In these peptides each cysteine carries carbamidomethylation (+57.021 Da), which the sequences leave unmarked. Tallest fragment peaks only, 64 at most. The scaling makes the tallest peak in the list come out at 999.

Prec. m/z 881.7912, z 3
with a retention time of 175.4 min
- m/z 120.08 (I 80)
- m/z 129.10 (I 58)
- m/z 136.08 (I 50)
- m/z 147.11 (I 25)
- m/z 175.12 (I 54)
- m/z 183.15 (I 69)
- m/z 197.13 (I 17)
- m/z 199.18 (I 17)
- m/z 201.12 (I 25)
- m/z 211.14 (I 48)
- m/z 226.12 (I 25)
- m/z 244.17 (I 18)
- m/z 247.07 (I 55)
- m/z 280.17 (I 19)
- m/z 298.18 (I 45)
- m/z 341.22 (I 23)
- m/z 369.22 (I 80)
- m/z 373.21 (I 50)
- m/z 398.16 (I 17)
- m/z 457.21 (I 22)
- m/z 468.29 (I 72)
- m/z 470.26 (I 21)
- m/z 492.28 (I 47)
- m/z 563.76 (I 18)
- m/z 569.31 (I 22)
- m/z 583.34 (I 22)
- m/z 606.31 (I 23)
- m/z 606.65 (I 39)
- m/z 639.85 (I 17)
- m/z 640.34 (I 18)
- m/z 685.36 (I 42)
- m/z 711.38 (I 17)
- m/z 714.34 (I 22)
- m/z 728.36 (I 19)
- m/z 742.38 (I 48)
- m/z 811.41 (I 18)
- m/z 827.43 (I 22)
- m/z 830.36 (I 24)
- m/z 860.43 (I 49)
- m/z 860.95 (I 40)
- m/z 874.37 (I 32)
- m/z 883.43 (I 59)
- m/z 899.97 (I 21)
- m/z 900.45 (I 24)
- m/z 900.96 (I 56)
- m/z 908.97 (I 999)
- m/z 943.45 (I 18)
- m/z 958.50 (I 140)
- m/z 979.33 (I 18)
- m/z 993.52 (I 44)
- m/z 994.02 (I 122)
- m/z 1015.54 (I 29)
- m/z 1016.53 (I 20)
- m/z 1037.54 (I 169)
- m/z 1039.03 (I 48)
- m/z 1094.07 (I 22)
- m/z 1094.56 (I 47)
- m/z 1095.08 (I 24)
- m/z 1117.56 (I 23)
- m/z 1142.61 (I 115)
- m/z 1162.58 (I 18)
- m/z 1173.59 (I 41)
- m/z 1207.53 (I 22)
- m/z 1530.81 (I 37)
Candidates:
1) MDLPLSAVPPSQEERPGPAPTNLAR (0.90)
Modifications: none; Molecular formula: C114H187N33O37S; Monoisotopic mass: 2642.3486 Da; Error: +1.2 ppm; Bonds covered: 10 of 24; Measured neutral mass: 2642.352 Da; Order not shown by the fragments: M1-D2, P10-E13, E14-A24
Fragment matches: y1 (175.12), y12²⁺ (639.85), y16²⁺ (860.43), y17²⁺ (908.97), y18²⁺ (958.50), y19²⁺ (994.02), y20²⁺ (1037.54), y21²⁺ (1094.07), y22²⁺ (1142.61), b2 (247.07), b4 (457.21), b7 (728.36), b8 (827.43), y17-H2O²⁺ (899.97), y17-NH3²⁺ (900.45), internal LP-CO (183.15), internal VP (197.13), internal LS (201.12), internal LP (211.14), internal GPA (226.12), internal PLS-H2O (280.17), internal PLS (298.18), internal PLSA (369.22), internal PLSAV (468.29)

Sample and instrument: The sample comes from Homo sapiens. Recorded for this sample: material: cell line; strain: SKOV3IP1. MS/MS fragmentation: HCD.